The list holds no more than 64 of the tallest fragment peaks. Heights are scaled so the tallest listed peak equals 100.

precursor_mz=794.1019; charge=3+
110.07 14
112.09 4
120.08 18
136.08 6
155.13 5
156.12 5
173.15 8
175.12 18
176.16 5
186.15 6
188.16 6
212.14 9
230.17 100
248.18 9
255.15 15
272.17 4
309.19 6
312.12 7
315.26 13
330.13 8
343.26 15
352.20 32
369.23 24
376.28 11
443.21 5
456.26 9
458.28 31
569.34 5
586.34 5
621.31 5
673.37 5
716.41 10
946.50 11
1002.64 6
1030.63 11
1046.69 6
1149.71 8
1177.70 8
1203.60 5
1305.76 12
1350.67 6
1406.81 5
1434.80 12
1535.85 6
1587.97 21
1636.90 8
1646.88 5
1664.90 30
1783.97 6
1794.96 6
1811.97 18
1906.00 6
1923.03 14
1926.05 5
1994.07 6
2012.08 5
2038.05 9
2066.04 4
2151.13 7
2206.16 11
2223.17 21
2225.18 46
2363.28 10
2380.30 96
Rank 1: (+229.16)-IDQSK(+229.16)FQETEFLSPPR [99%]
Modified residues: a TMT 6/10/11-plex tag on the N-terminus and a TMT 6/10/11-plex tag on K5 | Elemental formula: C102[13C]8H172N24[15N]2O32 | Calculated mass: 2379.2840 Da | Precursor mass error: -0.1 ppm | Bonds covered: 15 of 15 | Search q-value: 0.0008 | Taxon: Homo sapiens | Order taken from the database: none
Explained peaks:
110.07 14 ?
112.09 4 immonium R-NH3
120.08 18 immonium F
136.08 6 ?
155.13 5 ?
156.12 5 ?
173.15 8 ?
175.12 18 y1
176.16 5 ?
186.15 6 ?
188.16 6 ?
212.14 9 ?
230.17 100 cleaved tag
248.18 9 ?
255.15 15 y2-NH3
272.17 4 y2
309.19 6 ?
312.12 7 ?
315.26 13 a1
330.13 8 ?
343.26 15 b1
352.20 32 y3-NH3
369.23 24 y3
376.28 11 ?
443.21 5 ?
456.26 9 y4
458.28 31 b2
569.34 5 y5
586.34 5 b3
621.31 5 ?
673.37 5 b4
716.41 10 y6
946.50 11 y8
1002.64 6 a5
1030.63 11 b5
1046.69 6 ?
1149.71 8 a6
1177.70 8 b6
1203.60 5 y10
1305.76 12 b7
1350.67 6 y11
1406.81 5 a8
1434.80 12 b8
1535.85 6 b9
1587.97 21 ?
1636.90 8 a10
1646.88 5 b10-H2O
1664.90 30 b10
1783.97 6 a11
1794.96 6 y13
1811.97 18 b11
1906.00 6 y14-NH3
1923.03 14 y14
1926.05 5 ?
1994.07 6 b13-H2O
2012.08 5 b13
2038.05 9 y15
2066.04 4 ?
2151.13 7 ?
2206.16 11 ?
2223.17 21 ?
2225.18 46 ?
2363.28 10 ?
2380.30 96 parent

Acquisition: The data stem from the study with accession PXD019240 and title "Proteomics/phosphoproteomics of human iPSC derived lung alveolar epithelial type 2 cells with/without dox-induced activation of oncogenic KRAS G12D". Organism(s): Homo sapiens. The peptides come from proteins digested with trypsin. Run on Q Exactive HF-X. Note that fragments of known charge are reported as if singly charged.